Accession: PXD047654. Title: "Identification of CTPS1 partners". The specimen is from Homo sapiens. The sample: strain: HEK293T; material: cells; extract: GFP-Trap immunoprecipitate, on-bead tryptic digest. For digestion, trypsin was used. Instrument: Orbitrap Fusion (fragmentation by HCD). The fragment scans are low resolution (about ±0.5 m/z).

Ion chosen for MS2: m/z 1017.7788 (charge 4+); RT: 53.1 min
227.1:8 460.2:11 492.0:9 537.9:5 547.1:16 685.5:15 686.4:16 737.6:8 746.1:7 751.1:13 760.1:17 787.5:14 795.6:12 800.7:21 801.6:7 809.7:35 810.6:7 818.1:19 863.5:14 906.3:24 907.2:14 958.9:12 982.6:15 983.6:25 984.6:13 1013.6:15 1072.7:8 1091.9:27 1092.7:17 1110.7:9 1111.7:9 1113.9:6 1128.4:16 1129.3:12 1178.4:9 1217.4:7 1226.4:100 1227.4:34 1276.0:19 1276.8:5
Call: SRTNMSSVKTPETVVPTAPELQISTSTDQPVTPKPTSR
Probability correct: 90%
PTMs: none | Elemental formula: C172H291N49O62S | Explained intensity: 57% | Organism: Homo sapiens | Measured neutral mass: 4067.086 Da
Fragment ions:
b(2)-NH3	227.1
y(4)	460.2
y(9)++	492.0
b(10)-H2O++	537.9
b(10)++	547.1
y(6)	685.5
b(14)++	760.1
b(15)++	809.7
y(23)+++	818.1
b(8)	863.5
y(9)	982.6
b(19)-H2O++	983.6
p-H2O++++	1013.6
y(20)++	1091.9
y(10)	1110.7
b(21)++	1113.9
y(23)-H2O++	1217.4
y(23)++	1226.4
y(24)++ or y(36)+++	1276.0